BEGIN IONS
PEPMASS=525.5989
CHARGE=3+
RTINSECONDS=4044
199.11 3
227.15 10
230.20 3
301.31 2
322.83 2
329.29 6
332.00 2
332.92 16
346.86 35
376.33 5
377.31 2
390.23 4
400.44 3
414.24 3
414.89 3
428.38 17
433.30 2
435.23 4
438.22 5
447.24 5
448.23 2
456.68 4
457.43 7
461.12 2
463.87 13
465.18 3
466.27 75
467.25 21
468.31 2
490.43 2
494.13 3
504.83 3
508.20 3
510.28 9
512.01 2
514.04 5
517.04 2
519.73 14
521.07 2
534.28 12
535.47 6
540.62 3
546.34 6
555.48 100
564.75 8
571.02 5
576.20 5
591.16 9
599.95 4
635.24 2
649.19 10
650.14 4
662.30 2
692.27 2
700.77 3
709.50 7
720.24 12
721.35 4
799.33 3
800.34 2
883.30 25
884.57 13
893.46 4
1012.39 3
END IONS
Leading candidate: [TMT6plex]-VHPEYADVMER (99%)
PTMs: a TMT 6/10/11-plex tag on the N-terminus | Elemental formula: C66[13C]4H108N17[15N]O21S | Error: -0.8 ppm | Intensity explained: 65% | Bonds covered: 9 of 10 | Precursor neutral mass: 1573.775 Da | Peptide ends: one end was not made by the enzyme | Residues the ladder does not order: M9-E10
Marked peaks:
* 435.23 = y3
* 534.28 = y4
* 649.19 = y5
* 720.24 = y6
* 883.30 = y7
* 1012.39 = y8
* 555.48 = y9++
* 329.29 = b1
* 466.27 = b2
* 692.27 = b4
* 346.86 = b4++
* 428.38 = b5++
* 463.87 = b6++
* 700.77 = b10++
* 438.22 = a2
* 519.73 = precursor-H2O+++
* 467.25 = b2 iso1
* 650.14 = y5 iso1
* 721.35 = y6 iso1

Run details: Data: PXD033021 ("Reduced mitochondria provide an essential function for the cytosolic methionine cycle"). Sample species: Paratrimastix pyriformis. Experimental condition: material: cells; tmt channels: differential centrifugation subcellular fractions (LOPIT). enzyme=trypsin. These are CID spectra acquired on Orbitrap Fusion. Fragments were measured at unit resolution, so match them within 0.5 m/z.